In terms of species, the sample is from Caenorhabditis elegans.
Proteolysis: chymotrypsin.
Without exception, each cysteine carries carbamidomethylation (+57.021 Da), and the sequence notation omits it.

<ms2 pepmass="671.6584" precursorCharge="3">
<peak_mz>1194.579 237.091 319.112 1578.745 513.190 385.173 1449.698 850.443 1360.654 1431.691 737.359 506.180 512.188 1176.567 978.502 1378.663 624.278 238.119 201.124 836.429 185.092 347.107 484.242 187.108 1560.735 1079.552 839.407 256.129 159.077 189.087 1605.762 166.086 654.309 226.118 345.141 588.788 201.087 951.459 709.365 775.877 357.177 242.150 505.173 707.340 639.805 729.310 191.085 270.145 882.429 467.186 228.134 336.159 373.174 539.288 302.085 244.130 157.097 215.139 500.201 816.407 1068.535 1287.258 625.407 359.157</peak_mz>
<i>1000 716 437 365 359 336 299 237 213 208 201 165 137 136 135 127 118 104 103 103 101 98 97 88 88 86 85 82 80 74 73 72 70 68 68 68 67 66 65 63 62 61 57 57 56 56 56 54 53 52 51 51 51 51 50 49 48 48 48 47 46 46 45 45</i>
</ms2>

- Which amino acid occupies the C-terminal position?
  Methionine (M)

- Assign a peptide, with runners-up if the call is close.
  DKDGAHIIQTDPSAEVVSM
Posterior probability: 99%

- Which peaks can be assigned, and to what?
  1194.579: b11
237.091: y2
1578.745: b15
385.173: internal-PSAE
1449.698: b14
850.443: b8
1360.654: b13-H2O
1431.691: b14-H2O
737.359: b7
1176.567: b11-H2O
978.502: b9
1378.663: b13
624.278: b6
238.119: internal-PSA-H2O
185.092: internal-PS
484.242: internal-PSAEV
187.108: internal-VS
1560.735: b15-H2O
1079.552: b10
839.407: b16++
256.129: internal-PSA
159.077: internal-SA
226.118: b2-H2O
345.141: internal-QTD
588.788: b11-H2O++
201.087: internal-AE
709.365: a7
242.150: internal-IQ
336.159: y3
244.130: b2
157.097: internal-PS-CO
359.157: b3

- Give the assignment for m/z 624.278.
  The ion at m/z 624.278 is b6, corresponding to the first 6 residues (DKDGAH), charge 1+.

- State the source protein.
  Proteasome subunit alpha type-1 (pas-6, O44156), residues 138 to 156.

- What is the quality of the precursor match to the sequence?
  That is an error of +0.6 ppm, since the calculated m/z is 671.6580.